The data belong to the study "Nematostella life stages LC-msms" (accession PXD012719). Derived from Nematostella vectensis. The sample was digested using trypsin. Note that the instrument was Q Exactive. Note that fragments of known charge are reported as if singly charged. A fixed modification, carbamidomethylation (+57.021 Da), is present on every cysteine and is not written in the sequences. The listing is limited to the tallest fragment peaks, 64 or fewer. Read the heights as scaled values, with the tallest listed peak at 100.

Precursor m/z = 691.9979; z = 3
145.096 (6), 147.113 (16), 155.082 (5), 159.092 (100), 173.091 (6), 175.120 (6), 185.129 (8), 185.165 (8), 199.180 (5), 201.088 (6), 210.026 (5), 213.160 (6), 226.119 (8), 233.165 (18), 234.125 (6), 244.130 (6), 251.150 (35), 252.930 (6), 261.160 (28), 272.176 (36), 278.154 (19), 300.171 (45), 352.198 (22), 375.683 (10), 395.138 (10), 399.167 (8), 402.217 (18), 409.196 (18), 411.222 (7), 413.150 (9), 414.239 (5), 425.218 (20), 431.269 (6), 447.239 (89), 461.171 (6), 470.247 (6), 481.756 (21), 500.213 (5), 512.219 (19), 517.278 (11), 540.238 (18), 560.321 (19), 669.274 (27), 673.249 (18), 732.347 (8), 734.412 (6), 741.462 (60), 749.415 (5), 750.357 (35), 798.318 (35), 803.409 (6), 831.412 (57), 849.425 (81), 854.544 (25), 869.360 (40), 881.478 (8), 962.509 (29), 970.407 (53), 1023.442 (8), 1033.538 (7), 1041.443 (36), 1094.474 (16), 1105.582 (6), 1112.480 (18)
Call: IHTPWDVLAATAEEMMMK (secure, 99%)
Error: -0.7 ppm; Bonds covered: 14 of 17; Protein match: Anoctamin (NEMVEDRAFT_v1g30680, A7RKU9); Position in protein: 54-71; Protein's organism: Nematostella vectensis; Observed mass: 2072.972 Da; Order taken from the database: I1-H2, P4-D6
Labelled peaks: 145.096 [internal AT-CO]; 147.113 [y1]; 155.082 [internal AT-H2O]; 159.092 [W immonium]; 173.091 [internal AT]; 185.129 [internal LA]; 185.165 [internal VL-CO]; 201.088 [internal AE]; 213.160 [internal VL]; 226.119 [internal AAT-H2O]; 244.130 [internal AAT]; 251.150 [b2]; 278.154 [y2]; 352.198 [b3]; 375.683 [b6(2+)]; 399.167 [internal PWD]; 409.196 [y3]; 425.218 [b7(2+)]; 461.171 [internal AEEM]; 481.756 [b8(2+)]; 500.213 [internal TPWD]; 512.219 [y9-H2O(2+)]; 517.278 [b9(2+)]; 540.238 [y4]; 669.274 [y5]; 732.347 [b6-H2O]; 750.357 [b6]; 798.318 [y6]; 831.412 [b7-H2O]; 849.425 [b7]; 869.360 [y7]; 962.509 [b8]; 970.407 [y8]; 1023.442 [y9-H2O]; 1033.538 [b9]; 1041.443 [y9]; 1094.474 [y10-H2O]; 1112.480 [y10]